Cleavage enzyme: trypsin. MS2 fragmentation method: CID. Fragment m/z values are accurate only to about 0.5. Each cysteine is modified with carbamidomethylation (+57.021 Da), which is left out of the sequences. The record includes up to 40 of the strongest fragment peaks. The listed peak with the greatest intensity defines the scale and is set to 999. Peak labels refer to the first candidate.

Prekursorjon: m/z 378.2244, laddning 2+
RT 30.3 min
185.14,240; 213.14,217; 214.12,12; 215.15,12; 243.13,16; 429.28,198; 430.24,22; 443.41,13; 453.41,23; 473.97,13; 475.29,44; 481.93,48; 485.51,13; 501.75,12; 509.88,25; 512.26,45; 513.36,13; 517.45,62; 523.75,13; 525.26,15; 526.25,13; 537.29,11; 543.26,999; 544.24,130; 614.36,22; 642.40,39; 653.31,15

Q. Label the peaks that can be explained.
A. a2+ (185.14), b2+ (213.14), y4+ (429.28), y4+ M+1 (430.24), y5+ (543.26), y5+ M+1 (544.24), y6+ (642.40)

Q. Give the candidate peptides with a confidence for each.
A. LVNPANK - 95%

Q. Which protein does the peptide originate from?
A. succinate dehydrogenase (sdhA, A0AAQ1NZ03, Leptospira interrogans), residues 25 to 31; number of other genes with the same peptide: 1.

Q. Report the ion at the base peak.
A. Ion y5+ is the peak at m/z 543.26: the last 5 residues (NPANK), charge 1+.